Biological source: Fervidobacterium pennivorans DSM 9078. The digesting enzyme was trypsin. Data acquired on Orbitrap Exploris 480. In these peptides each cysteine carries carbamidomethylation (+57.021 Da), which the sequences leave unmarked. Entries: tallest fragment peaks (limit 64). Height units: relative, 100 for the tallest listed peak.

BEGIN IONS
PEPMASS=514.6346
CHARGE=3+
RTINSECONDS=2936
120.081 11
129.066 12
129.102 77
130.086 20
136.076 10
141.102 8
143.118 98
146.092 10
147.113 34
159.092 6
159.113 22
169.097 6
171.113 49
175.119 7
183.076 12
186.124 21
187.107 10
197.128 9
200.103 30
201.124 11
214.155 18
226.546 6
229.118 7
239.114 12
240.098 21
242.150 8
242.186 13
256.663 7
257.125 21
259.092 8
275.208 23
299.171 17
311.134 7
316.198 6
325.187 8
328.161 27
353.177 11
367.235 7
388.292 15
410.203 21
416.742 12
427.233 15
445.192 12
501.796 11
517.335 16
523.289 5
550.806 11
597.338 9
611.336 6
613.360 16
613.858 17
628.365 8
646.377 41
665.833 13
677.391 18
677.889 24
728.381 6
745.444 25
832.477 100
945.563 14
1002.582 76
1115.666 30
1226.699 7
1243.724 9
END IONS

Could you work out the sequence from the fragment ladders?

The 3+ precursor at m/z 514.6346 corresponds to a neutral mass of 1540.882 Da.

y series, read from the C-terminus, beginning at water plus a proton (19.018):
y1 147.113: +128.095 = K
y2 275.208: +128.095 = K
y3 388.292: +113.084 = L/I
y4 517.335: +129.043 = E
y5 646.377: +129.042 = E
y6 745.444: +99.067 = V
y7 832.477: +87.033 = S
y8 945.563: +113.086 = L/I
y9 1002.582: +57.019 = G
y10 1115.666: +113.084 = L/I
y11 1243.724: +128.058 = Q
Subtract the last y ion from the whole peptide (MH+): 298.17 = a gap that this step does not resolve

The b ladder begins at 1.007 (a proton) and is read from the N-terminus:
b2 171.113: +170.106 = a gap (could be A + V, or G + L/I, in either order)
b3 299.171: +128.058 = Q
b4 427.233: +128.062 = Q
b6 597.338: +170.105 = a gap (could be A + V, or G + L/I, in either order)

Together the steps give <gap 170.106>QQLGLSVEELKK, with each open stretch written as its mass. L = Leu or Ile.

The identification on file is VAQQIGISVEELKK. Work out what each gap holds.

VA accounts for the 170.106 gap (calc. 170.106).
The whole peptide comes to 1540.882 Da, against 1540.882 measured.

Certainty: very high
Fragment ions:
| m/z | ion |
|---|---|
| 129.102 | y1-H2O |
| 130.086 | y1-NH3 |
| 143.118 | a2 |
| 147.113 | y1 |
| 159.113 | int. SV-CO |
| 169.097 | int. SV-H2O |
| 171.113 | b2 |
| 187.107 | int. SV |
| 200.103 | int. AQ |
| 201.124 | int. IS |
| 214.155 | int. QI-CO |
| 229.118 | int. VE |
| 242.150 | int. QI |
| 242.186 | int. LK |
| 257.125 | int. QQ |
| 259.092 | int. EE |
| 275.208 | y2 |
| 299.171 | b3 |
| 328.161 | int. AQQ |
| 388.292 | y3 |
| 410.203 | b4-NH3 |
| 416.742 | y7^2+ |
| 427.233 | b4 |
| 445.192 | int. SVEE |
| 501.796 | y9^2+ |
| 517.335 | y4 |
| 523.289 | b5-NH3 |
| 597.338 | b6 |
| 613.360 | y11-H2O^2+ |
| 613.858 | y11-NH3^2+ |
| 628.365 | y5-H2O |
| 646.377 | y5 |
| 677.391 | y12-H2O^2+ |
| 677.889 | y12-NH3^2+ |
| 745.444 | y6 |
| 832.477 | y7 |
| 945.563 | y8 |
| 1002.582 | y9 |
| 1115.666 | y10 |
| 1226.699 | y11-NH3 |
| 1243.724 | y11 |